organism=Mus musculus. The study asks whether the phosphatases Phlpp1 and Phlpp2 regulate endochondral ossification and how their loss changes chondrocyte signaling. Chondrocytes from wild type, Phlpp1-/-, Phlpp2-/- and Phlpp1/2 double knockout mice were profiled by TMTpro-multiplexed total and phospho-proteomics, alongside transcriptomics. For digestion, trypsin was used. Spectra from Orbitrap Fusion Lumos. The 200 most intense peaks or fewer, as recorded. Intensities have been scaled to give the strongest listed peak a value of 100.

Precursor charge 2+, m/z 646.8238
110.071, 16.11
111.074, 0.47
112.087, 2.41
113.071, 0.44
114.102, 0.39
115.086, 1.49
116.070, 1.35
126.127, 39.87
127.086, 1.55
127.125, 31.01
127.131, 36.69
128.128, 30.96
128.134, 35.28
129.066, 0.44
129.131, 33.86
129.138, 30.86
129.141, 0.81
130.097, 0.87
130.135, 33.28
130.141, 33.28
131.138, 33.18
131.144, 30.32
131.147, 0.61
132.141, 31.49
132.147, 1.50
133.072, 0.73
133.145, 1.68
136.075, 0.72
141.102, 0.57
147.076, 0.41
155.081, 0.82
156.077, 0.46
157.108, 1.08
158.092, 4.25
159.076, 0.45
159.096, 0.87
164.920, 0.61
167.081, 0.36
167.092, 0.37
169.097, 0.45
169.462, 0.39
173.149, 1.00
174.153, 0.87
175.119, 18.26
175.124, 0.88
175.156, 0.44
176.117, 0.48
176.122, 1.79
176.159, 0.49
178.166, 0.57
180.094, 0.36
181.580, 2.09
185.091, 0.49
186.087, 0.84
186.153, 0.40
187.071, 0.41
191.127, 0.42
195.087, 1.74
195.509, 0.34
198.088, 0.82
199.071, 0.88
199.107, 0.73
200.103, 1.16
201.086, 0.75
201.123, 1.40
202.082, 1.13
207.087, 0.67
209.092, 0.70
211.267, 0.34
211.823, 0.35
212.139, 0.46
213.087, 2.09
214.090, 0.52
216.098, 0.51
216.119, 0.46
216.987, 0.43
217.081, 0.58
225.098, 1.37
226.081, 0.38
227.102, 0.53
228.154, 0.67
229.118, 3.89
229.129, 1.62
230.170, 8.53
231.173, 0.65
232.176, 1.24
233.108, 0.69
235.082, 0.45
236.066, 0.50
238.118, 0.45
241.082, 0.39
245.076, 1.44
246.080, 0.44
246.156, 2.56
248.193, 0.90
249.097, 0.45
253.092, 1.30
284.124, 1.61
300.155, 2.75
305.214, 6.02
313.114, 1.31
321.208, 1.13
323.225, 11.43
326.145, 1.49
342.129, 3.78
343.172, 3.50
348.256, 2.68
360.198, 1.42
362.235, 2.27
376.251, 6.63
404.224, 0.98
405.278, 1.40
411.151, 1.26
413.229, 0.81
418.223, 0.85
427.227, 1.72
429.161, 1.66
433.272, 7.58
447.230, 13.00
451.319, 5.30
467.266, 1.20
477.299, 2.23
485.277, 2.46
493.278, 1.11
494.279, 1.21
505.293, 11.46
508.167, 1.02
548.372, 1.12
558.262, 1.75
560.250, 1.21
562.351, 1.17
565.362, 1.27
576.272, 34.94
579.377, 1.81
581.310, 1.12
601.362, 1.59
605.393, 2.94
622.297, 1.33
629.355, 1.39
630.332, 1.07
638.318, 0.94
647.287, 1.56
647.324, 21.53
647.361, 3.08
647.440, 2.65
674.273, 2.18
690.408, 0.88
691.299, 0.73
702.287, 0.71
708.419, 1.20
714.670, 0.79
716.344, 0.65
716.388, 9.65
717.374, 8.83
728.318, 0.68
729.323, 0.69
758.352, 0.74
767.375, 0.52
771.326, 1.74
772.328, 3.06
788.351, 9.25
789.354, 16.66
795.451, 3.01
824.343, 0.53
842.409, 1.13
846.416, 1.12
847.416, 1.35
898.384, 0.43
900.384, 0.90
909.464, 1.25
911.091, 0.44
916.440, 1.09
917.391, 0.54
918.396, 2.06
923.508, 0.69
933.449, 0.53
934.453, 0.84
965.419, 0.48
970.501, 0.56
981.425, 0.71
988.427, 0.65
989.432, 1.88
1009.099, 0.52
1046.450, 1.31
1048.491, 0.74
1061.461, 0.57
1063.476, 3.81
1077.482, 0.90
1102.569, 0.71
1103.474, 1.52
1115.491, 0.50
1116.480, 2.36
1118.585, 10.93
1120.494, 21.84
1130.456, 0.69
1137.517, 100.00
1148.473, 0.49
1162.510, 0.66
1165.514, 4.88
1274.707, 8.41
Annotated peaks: 175.119 (y1+) | 246.156 (y2+) | 360.198 (y3+) | 447.230 (y4+) | 576.272 (y5+) | 691.299 (y6+) | 788.351 (y7+) | 917.391 (y8+) | 376.251 (b1+) | 505.293 (b2+) | 717.374 (b4+) | 846.416 (b5+) | 933.449 (b6+) | 157.108 (y1-H2O+) | 158.092 (y1-NH3+) | 229.129 (y2-NH3+) | 343.172 (y3-NH3+) | 558.262 (y5-H2O+) | 674.273 (y6-NH3+) | 771.326 (y7-NH3+) | 348.256 (a1+) | 477.299 (a2+) | 342.129 (internal EPD) | 429.161 (internal PDES) | 112.087 (imm. R-NH3) | 305.214 (cleaved tag) | 126.127 (reporter ion) | 127.125 (reporter ion) | 127.131 (reporter ion) | 128.128 (reporter ion) | 128.134 (reporter ion) | 129.131 (reporter ion) | 129.138 (reporter ion) | 129.141 (reporter ion) | 130.135 (reporter ion) | 130.141 (reporter ion) | 131.138 (reporter ion) | 131.144 (reporter ion) | 131.147 (reporter ion) | 132.141 (reporter ion) | 132.147 (reporter ion) | 133.145 (reporter ion) | 159.096 (y1-NH3+ M+1)
Matches:
1. (tmtpro)-AEPDESNAR [99%]
Mass error: +0.1 ppm | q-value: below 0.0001 | Organism: Mus musculus